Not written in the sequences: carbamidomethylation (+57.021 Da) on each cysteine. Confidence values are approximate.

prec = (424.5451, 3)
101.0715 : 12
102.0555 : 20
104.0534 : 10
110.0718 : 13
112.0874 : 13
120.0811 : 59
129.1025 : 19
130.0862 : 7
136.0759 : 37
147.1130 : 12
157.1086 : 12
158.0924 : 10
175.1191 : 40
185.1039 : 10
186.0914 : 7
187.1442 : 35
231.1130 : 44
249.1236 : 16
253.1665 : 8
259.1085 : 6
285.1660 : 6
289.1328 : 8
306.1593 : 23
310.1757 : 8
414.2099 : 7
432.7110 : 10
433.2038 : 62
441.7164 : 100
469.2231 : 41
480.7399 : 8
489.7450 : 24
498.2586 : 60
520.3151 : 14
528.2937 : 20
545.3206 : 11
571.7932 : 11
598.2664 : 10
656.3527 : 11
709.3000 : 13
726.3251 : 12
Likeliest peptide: EFIRQEYMR
Estimated confidence: almost certain
Other candidates: nothing close
Modifications: none
Formula: C56H86N16O16S
Calculated mass: 1270.6128 Da
Error: +0.5 ppm
Intensity explained: 78%
Backbone bonds with an ion: 8 of 8
Organism: Homo sapiens
Neutral mass: 1270.613 Da
Residues whose order the peaks leave open: none
Fragment ions: 101.0715 immonium Q | 102.0555 a1 | 104.0534 immonium M | 112.0874 immonium R-NH3 | 120.0811 immonium F | 136.0759 immonium Y | 157.1086 y1-H2O | 158.0924 y1-NH3 | 175.1191 y1 | 249.1236 a2 | 259.1085 b2-H2O | 285.1660 int(RQ) | 289.1328 y2-NH3 | 306.1593 y2 | 414.2099 int(RQE) | 432.7110 y6-H2O++ | 433.2038 y6-NH3++ | 441.7164 y6++ | 469.2231 y3 | 489.7450 y7-NH3++ | 498.2586 y7++ | 528.2937 b4-H2O | 545.3206 int(FIRQ) | 571.7932 y8++ | 598.2664 y4 | 656.3527 b5-H2O | 709.3000 y5-NH3 | 726.3251 y5

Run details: The sample material stems from Homo sapiens. The sample: strain: HEK293T; medium: DMEM with 10% fetal calf serum and 2 mM glutamine; method: Q Exactive, HCD, label-free. enzyme=trypsin. Fragmented by HCD.